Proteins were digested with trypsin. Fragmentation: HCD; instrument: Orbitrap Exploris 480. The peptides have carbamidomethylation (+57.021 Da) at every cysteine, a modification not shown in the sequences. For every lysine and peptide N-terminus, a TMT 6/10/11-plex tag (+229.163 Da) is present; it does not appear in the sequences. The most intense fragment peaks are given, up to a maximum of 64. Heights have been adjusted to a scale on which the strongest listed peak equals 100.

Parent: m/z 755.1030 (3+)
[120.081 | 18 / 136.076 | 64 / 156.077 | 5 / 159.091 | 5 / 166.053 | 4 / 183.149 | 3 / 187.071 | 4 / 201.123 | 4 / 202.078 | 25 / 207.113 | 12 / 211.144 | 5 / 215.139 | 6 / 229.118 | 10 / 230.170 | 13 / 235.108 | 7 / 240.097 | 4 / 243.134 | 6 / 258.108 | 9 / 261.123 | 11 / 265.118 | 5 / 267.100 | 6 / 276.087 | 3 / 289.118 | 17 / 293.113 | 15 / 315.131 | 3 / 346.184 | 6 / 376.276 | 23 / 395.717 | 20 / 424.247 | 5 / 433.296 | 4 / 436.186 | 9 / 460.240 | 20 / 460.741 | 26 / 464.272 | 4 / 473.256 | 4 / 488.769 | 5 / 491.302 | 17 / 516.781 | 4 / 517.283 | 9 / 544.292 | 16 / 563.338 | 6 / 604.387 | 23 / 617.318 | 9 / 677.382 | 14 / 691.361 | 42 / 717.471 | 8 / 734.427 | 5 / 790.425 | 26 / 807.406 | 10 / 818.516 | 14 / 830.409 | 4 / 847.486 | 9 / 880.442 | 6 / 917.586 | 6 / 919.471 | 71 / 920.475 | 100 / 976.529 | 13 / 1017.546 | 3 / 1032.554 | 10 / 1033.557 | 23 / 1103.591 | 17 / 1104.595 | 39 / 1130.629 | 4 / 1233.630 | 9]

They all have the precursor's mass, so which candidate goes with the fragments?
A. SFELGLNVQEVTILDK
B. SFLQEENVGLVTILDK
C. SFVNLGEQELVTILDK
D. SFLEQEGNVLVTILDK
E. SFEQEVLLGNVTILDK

SFVNLGEQELVTILDK, choice C.

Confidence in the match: firm
Fragment matches: 120.08 -> immonium F | 230.17 -> cleaved tag | 315.13 -> int GEQ | 376.28 -> y1 | 464.27 -> b2 | 491.30 -> y2 | 563.34 -> b3 | 604.39 -> y3 | 677.38 -> b4 | 717.47 -> y4 | 818.52 -> y5 | 847.49 -> b6 | 917.59 -> y6 | 976.53 -> b7 | 1104.60 -> b8 | 1233.63 -> b9